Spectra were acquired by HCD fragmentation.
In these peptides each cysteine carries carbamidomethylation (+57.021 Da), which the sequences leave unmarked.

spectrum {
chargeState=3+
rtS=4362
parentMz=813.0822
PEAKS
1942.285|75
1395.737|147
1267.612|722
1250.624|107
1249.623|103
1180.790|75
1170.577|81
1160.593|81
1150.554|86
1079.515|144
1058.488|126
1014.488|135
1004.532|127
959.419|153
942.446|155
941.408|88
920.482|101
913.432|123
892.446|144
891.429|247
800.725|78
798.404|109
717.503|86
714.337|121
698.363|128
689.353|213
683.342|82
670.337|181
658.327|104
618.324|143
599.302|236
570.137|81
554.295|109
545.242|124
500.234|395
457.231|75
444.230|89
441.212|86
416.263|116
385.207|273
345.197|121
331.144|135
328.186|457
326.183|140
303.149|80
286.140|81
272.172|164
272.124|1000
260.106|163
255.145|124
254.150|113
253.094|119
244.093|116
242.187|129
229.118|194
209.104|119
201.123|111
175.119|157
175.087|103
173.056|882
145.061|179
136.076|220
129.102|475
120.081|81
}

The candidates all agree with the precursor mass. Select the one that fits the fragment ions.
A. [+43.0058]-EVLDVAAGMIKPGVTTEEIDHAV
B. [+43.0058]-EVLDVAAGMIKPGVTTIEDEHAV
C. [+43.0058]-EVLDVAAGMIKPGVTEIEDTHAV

A, [+43.0058]-EVLDVAAGMIKPGVTTEEIDHAV. The b and y ions that match come to 18 for A, 15 for B and 15 for C.

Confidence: confident, 99%
Peak labels: {"a1": 145.06, "b1": 173.06, "int(VT)": 201.12, "int(HA)": 209.10, "int(LD)": 229.12, "int(IK)": 242.19, "int(DH)": 253.09, "int(PGV)": 254.15, "int(AGM)": 260.11, "b2": 272.12, "int(DVA)": 286.14, "y3": 326.18, "int(VLD)": 328.19, "int(AAGM)": 331.14, "b3": 385.21, "y4": 441.21, "b4": 500.23, "y5": 554.30, "b5": 599.30, "b6": 670.34, "y6": 683.34, "y13-H2O^2": 689.35, "y13^2": 698.36, "b8": 798.40, "y8": 913.43, "y9": 1014.49, "b22^2": 1160.59, "y11": 1170.58, "y12-H2O": 1249.62, "b12-NH3": 1250.62, "y12": 1267.61, "y13": 1395.74}